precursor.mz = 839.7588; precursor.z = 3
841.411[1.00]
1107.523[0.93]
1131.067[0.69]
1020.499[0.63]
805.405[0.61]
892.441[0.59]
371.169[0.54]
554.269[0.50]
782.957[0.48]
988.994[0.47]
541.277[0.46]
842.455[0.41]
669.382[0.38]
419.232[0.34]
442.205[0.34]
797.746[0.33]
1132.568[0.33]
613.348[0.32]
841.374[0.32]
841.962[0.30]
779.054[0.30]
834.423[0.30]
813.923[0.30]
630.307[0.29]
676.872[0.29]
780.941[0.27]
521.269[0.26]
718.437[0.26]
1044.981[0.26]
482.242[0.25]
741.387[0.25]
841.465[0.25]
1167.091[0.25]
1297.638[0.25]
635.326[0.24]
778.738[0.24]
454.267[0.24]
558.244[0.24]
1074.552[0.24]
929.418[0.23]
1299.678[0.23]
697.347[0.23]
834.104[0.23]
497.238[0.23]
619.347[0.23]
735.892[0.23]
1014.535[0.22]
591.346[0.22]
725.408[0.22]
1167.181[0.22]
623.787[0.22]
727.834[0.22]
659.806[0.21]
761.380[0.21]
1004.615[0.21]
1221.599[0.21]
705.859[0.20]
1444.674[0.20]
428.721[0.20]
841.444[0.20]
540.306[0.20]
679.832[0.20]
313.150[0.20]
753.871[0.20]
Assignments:
m/z 482.24: y9++
m/z 1020.50: y10+
m/z 1107.52: y11+
m/z 554.27: y11++
m/z 988.99: y19++
m/z 1131.07: y22++
m/z 371.17: b4+
m/z 442.21: b5+
m/z 541.28: b6+
m/z 841.41: b9+
m/z 1297.64: b13+
m/z 705.86: b14++
m/z 697.35: b14-NH3++
Candidate sequences: {"NAANAVGDKIN(+0.98)EVISGSSAEANKEK": "medium, 80%"}
Measured neutral mass: 2516.255 Da

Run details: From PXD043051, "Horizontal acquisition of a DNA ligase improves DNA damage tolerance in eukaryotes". The sample is from Adineta vaga. Sample conditions: material: whole animal soluble protein extract. Enzymatic digestion was performed using trypsin. Data acquired on timsTOF Pro.